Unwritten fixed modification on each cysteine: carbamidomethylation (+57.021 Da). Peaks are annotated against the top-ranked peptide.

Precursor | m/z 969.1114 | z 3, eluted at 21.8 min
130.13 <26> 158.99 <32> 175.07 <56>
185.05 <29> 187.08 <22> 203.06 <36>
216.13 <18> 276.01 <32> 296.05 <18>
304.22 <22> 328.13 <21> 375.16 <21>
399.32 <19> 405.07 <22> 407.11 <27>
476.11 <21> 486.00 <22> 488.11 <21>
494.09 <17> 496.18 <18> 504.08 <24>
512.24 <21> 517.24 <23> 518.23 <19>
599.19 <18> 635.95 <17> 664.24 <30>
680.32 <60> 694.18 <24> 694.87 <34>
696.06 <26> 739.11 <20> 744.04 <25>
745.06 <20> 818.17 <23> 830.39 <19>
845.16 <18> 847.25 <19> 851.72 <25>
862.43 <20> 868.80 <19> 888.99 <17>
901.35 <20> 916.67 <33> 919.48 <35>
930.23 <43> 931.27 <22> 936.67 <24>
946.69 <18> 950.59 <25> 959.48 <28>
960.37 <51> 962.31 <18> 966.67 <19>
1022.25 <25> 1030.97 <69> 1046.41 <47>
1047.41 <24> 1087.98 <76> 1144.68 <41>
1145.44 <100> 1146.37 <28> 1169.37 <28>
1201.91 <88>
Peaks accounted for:
y20++: 1145.44
y21++: 1201.91
y19++: 1087.98
y18++: 1030.97
y12++: 680.32
y1: 175.07
b2: 203.06
b16++ or y16++: 916.67
b2-H2O: 185.05
y9: 959.48
y15++: 851.72
b5: 504.08
y2: 304.22
b4: 405.07
y3: 375.16
y8: 830.39
b6-H2O: 599.19
ID: TTSDVLDIQTEEVDERDEEASAPAER - 0.99
Molecular formula: C117H189N33O53
Calculated monoisotopic mass: 2904.3108 Da
Share of listed intensity explained: 39%
Cleavages seen: 13 of 25
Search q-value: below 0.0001
Taxon: Drosophila melanogaster
Measured neutral mass: 2904.312 Da
Residues whose order the peaks leave open: S3-D4, Q9-E11, E12-D14, E15-D17, E19-P23

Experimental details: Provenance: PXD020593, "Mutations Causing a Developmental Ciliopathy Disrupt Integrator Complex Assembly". Species listed for the study: Drosophila melanogaster and Homo sapiens. Recorded for this sample: strain: S2. Proteolytic enzyme: trypsin. Run on Orbitrap Fusion. Expect fragment mass errors of up to 0.5 m/z.